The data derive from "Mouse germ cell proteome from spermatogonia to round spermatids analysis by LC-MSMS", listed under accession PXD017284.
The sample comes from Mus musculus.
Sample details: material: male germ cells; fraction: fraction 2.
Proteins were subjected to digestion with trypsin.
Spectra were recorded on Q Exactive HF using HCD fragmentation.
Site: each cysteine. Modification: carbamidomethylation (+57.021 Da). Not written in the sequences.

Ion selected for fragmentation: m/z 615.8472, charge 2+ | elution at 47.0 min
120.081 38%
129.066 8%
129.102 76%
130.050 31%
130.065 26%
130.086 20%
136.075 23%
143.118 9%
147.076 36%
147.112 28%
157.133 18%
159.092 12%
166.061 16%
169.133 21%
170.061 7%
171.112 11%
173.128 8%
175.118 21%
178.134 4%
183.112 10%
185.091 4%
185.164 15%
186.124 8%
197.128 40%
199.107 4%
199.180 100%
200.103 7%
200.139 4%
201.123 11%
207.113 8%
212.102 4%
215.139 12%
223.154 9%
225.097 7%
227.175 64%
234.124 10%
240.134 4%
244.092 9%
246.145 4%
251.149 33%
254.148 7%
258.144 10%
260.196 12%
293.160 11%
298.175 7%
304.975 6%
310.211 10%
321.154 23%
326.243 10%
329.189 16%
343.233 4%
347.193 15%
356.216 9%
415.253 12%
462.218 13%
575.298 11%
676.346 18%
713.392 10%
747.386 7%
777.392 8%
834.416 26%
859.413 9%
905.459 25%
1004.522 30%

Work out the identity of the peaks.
[(199.180, "a2+"), (129.102, "y1-H2O+"), (227.175, "b2+"), (1004.522, "y10+"), (147.112, "y1+"), (834.416, "y8+"), (905.459, "y9+"), (130.086, "y1-NH3+"), (676.346, "y6+"), (347.193, "y3+"), (462.218, "y4+"), (575.298, "y5+"), (326.243, "b3+"), (258.144, "y2-H2O+"), (747.386, "y7+")]

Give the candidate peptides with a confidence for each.
LIVASATLDAEK
Posterior probability: 0.99

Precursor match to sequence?
Error -5.6 ppm vs. calculated m/z 615.8506.

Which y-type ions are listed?
y1, y3, y4, y5, y6, y7, y8, y9 and y10.